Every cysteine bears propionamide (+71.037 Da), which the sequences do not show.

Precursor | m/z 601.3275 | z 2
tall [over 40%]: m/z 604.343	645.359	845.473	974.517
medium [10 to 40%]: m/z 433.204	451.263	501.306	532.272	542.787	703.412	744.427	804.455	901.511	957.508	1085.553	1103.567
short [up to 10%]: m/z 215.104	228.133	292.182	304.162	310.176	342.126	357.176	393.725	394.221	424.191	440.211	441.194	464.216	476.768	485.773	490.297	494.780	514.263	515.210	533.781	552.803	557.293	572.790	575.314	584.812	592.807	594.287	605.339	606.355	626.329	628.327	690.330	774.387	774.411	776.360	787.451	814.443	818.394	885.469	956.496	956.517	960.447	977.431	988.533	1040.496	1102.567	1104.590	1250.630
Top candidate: VQETVLVEER
How sure: 99%
Mods: none
Error: +4.5 ppm
Cleavages seen: 8 of 9
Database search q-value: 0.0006
Protein: Band 4.1-like protein 3 (EPB41L3, Q9Y2J2)
Neutral mass: 1200.640 Da
Termini: one end was not made by the enzyme
Residues whose order the peaks leave open: E9-R10
Matched peaks: 228.133 [b_2] | 304.162 [y_2] | 357.176 [b_3] | 433.204 [y_3] | 440.211 [b_4-18] | 441.194 [b_4-17] | 514.263 [y_4-18] | 532.272 [y_4] | 542.787 [y_9-18^2] | 557.293 [b_5] | 592.807 [precursor-17^2] | 628.327 [y_5-17] | 645.359 [y_5] | 744.427 [y_6] | 845.473 [y_7] | 956.496 [y_8-18] | 974.517 [y_8] | 1085.553 [y_9-17] | 1102.567 [y_9]

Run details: Organism: Homo sapiens. The sample: material: cerebral cortex; clinical group: Alzheimer disease; extract: sarkosyl-insoluble fraction. The digestion used trypsin. Mass spectrometer: timsTOF Pro.